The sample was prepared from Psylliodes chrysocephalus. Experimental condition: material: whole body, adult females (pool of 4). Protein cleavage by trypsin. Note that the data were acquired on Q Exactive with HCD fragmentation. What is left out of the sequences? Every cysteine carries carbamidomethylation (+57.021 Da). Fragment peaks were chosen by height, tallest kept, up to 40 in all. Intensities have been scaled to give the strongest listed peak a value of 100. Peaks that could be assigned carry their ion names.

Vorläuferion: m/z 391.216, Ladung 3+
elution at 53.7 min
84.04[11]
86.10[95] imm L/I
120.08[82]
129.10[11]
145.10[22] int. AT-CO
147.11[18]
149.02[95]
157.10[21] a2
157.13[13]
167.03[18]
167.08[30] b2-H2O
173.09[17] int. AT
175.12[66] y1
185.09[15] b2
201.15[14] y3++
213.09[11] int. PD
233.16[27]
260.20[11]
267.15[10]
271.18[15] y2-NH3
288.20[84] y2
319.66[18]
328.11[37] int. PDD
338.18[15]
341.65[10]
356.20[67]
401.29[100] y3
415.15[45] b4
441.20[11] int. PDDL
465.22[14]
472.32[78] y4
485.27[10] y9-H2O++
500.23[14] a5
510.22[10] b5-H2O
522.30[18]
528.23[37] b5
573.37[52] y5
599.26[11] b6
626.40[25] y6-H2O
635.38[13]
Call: SPDDLATAILR
How sure: confident
Modified residues: none
Chemical formula: C50H86N14O18
Theoretical neutral mass: 1170.6245 Da
Protein: vesicle-fusing ATPase (PSYICH_LOCUS3074, A0A9P0G9Y4)
Protein positions: 6-16
Species: Psylliodes chrysocephalus
Neutral mass: 1170.626 Da